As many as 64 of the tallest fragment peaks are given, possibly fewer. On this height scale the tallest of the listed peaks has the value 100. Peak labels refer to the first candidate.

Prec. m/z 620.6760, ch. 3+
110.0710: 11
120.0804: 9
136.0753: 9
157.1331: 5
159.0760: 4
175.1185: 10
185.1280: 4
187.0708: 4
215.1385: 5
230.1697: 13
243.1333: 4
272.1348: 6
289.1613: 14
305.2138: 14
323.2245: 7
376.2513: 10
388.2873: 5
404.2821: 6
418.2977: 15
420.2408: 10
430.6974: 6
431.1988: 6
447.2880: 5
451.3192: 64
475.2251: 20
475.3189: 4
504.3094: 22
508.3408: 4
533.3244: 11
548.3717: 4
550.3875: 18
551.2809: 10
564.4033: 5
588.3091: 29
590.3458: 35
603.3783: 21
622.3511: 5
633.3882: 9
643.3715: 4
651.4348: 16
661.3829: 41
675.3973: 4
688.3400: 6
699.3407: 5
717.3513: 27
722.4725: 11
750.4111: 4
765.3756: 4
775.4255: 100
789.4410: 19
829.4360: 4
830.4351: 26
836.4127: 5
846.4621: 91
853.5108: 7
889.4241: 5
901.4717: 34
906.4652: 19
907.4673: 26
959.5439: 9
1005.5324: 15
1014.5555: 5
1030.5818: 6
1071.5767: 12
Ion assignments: 175.1185 y(1) +R; 289.1613 y(2) +N; 475.2251 y(4) +GE; 588.3091 y(5) +I; 717.3513 y(6) +E; 830.4351 y(7) +L; 901.4717 y(8) +A; 1014.5555 y(9) +L; 1071.5767 y(10) +G; 418.2977 b(1) +[+304.2071]-L; 533.3244 b(2) +D; 590.3458 b(3) +G; 661.3829 b(4) +A; 789.4410 b(5) +Q; 846.4621 b(6) +G; 959.5439 b(7) +L; 1030.5818 b(8) +A; 272.1348 y(2)-NH3; 699.3407 y(6)-H2O; 643.3715 b(4)-H2O; 829.4360 b(6)-NH3; 633.3882 a(4); 157.1331 internal LA-CO; 159.0760 internal GE-CO; 185.1280 internal LA; 187.0708 internal GE; 215.1385 internal LE-CO; 243.1333 internal LE; 305.2138 whole tag
Hits:
1) [+304.2071]-LDGAQGLALEIGENR - 99%
Mods: a TMTpro tag on the N-terminus | Molecular formula: C73[13C]7H135N21[15N]2O27 | Bonds covered: 13 of 14 | Protein: PIH1 domain-containing protein 1 (Pih1d1, Q9CQJ2) | Protein positions: 229-243 | Neutral mass: 1859.006 Da | Stretches of unproven order: G12-E13

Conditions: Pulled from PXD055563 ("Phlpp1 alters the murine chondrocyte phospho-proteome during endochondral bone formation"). Sampled organism(s): Mus musculus. Proteolysis was carried out with trypsin. Instrument used: Orbitrap Fusion Lumos.